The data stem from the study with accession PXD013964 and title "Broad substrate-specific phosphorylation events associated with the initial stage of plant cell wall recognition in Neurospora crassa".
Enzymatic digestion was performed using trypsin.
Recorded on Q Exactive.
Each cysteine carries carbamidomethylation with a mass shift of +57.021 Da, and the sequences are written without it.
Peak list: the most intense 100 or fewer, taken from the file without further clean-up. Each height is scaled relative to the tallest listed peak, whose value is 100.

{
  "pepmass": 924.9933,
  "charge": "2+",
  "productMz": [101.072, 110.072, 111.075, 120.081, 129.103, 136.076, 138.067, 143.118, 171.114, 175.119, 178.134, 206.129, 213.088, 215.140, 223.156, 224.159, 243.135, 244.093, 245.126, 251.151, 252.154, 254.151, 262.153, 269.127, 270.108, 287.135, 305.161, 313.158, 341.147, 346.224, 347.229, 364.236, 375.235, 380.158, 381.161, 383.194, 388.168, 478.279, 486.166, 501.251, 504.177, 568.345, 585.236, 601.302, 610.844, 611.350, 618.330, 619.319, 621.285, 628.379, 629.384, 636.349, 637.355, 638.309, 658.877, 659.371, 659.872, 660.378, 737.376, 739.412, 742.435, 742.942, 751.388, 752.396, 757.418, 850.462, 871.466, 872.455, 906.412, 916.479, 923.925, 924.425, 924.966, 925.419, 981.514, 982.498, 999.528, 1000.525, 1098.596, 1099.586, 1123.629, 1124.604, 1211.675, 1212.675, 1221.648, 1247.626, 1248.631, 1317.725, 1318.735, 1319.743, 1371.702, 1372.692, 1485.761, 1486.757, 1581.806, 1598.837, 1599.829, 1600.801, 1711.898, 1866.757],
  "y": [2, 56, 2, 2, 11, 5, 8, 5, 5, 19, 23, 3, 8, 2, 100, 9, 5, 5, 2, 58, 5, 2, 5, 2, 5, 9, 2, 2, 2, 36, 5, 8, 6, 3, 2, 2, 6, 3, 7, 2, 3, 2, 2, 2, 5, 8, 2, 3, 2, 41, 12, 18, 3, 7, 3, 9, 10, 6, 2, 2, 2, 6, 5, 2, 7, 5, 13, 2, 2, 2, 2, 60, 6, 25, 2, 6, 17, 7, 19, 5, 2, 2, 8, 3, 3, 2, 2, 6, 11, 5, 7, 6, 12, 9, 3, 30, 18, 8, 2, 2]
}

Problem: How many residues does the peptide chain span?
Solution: It has 16 residues.

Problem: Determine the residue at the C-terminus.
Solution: That is arginine (R).

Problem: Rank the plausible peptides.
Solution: HILNCLVQNEPGVLSR
How sure: 0.99

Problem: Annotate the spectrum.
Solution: 101.07 = imm Q, 110.07 = imm H, 111.08 = imm H iso1, 175.12 = y(1), 223.16 = a(2), 224.16 = a(2) iso1, 244.09 = internal-NE, 245.13 = y(2)-NH3, 251.15 = b(2), 252.15 = b(2) iso1, 254.15 = internal-PGV, 262.15 = y(2), 341.15 = internal-NEP, 346.22 = b(3)-H2O, 347.23 = b(3)-H2O iso1, 364.24 = b(3), 375.24 = y(3), 383.19 = internal-EPGV, 388.17 = internal-LNC, 478.28 = b(4), 501.25 = internal-ILNC, 611.35 = y(6)-NH3, 621.29 = b(5)-NH3, 628.38 = y(6), 629.38 = y(6) iso1, 638.31 = b(5), 739.41 = y(7)-H2O, 751.39 = b(6), 752.40 = b(6) iso1, 757.42 = y(7), 850.46 = b(7), 871.47 = y(8), 916.48 = parent-NH3^2, 981.51 = y(9)-H2O, 982.50 = y(9)-NH3, 999.53 = y(9), 1000.53 = y(9) iso1, 1098.60 = y(10), 1211.68 = y(11), 1212.68 = y(11) iso1, 1371.70 = y(12), 1485.76 = y(13), 1486.76 = y(13) iso1, 1581.81 = y(14)-NH3, 1598.84 = y(14), 1599.83 = y(14) iso1, 1711.90 = y(15)

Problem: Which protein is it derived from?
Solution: Acetolactate synthase small subunit (ilv-4, Q1K5I3), residues 94 to 109.